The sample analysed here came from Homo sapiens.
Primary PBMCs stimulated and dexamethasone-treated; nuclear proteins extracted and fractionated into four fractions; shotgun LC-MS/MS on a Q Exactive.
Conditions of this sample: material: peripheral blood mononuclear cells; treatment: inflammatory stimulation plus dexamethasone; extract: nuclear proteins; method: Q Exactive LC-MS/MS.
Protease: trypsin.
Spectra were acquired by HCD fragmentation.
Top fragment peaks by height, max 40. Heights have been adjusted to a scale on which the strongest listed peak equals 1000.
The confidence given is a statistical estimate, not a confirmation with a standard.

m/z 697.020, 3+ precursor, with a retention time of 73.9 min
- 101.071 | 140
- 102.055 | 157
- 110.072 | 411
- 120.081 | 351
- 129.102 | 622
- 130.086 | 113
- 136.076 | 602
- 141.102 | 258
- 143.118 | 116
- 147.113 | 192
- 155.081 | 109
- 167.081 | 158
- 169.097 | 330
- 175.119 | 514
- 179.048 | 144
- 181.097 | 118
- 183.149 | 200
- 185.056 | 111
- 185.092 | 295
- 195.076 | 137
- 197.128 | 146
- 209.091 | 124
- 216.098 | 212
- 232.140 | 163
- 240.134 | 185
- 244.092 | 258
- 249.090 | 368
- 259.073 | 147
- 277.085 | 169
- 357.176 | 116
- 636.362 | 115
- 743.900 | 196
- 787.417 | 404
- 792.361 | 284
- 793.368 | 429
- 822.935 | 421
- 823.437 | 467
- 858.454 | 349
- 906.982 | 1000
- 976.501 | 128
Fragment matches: 101.071 imm Q; 102.055 imm E; 175.119 y1; 240.134 internal-PAA; 249.090 a2; 259.073 b2-H2O; 277.085 b2; 636.362 y11++; 743.900 y13++; 787.417 y14++; 822.935 y15++; 823.437 y15++ 13C; 858.454 y16++; 906.982 y17++
Candidate sequences:
#1 M(+15.99)EPAASSQAAVEELRTQVR: 0.90
PTMs: oxidation on M1 | Elemental formula: C85H145N27O32S | Matched intensity: 43% | Species: Homo sapiens | Residues whose order the peaks leave open: M1-E2, S7-Q8, A9-V18